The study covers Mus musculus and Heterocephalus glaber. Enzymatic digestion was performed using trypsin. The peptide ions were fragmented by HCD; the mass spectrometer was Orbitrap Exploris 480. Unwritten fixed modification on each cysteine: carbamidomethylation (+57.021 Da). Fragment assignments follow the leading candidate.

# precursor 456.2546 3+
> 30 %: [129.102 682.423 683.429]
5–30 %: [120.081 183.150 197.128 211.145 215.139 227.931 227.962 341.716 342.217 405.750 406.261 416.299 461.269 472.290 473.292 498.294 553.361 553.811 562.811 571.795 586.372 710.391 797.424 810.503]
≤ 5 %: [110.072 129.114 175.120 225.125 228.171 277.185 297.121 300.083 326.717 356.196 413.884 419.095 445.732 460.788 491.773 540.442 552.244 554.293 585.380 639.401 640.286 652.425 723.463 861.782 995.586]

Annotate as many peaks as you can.
110.072 → imm H
129.114 → imm R
175.120 → y1
215.139 → a2
225.125 → b2-H2O
277.185 → y4++
326.717 → y5++
405.750 → y7++
416.299 → y3
461.269 → y8-NH3++
498.294 → y9++
553.361 → y4
553.811 → y10-H2O++
554.293 → y10-NH3++
562.811 → y10++
652.425 → y5
723.463 → y6
810.503 → y7
995.586 → y9

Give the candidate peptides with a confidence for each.
1) ELEGQSAVHLKR	0.99

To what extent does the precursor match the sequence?
The calculated m/z comes out at 456.2528, for an error of +4.0 ppm.

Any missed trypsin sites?
1; cleavage was missed after K11.

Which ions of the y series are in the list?
y1, y3, y4, y5, y6, y7, y9 and y10.

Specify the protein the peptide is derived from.
Calpain-1 catalytic subunit (CAPN1, A0A0P6JG66, Heterocephalus glaber), residues 451 to 462.